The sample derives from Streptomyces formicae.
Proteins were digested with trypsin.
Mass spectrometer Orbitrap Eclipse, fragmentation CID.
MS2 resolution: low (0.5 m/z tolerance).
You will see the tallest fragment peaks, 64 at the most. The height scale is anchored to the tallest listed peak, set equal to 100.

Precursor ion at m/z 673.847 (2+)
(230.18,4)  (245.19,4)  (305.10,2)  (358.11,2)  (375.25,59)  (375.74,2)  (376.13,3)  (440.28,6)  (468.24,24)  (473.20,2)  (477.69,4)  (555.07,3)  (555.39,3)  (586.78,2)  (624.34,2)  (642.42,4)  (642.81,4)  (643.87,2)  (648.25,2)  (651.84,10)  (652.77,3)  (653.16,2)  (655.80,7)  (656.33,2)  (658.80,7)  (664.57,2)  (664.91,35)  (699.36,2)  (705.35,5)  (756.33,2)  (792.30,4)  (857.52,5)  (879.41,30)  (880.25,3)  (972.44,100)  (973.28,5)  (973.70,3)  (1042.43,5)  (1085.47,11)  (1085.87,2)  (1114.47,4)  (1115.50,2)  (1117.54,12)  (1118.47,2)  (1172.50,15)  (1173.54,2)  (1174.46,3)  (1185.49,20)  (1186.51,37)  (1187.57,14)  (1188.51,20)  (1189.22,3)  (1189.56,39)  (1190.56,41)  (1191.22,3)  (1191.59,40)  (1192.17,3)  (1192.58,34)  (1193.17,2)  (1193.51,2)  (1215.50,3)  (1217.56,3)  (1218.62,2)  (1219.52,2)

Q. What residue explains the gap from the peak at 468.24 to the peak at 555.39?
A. The gap equals 87.15 and corresponds to serine (S), which has a residue mass of 87.03.

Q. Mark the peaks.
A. y2-NH3 at 245.19, y3-NH3 at 358.11, y3 at 375.25, b1 at 468.24, b2 at 555.39, b3-H2O at 624.34, b3 at 642.42, prec-H2O++ at 664.91, b4 at 699.36, y7 at 705.35, y8 at 792.30, b6 at 857.52, y9 at 879.41, y9 isotope at 880.25, b7 at 972.44, b7 isotope at 973.28, b8 at 1085.47, b9 at 1172.50, b9 isotope at 1173.54

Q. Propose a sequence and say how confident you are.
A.
* [TMTpro]-YSSGGTDLSR (prob. 99%)

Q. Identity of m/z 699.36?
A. The signal at m/z 699.36 corresponds to b4, namely the first 4 residues (YSSG), charge 1+.

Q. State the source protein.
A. DUF3073 domain-containing protein (KY5_3885, A0A291QBQ9), residues 19 to 28.

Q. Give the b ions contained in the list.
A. b1, b2, b3, b4, b6, b7, b8 and b9.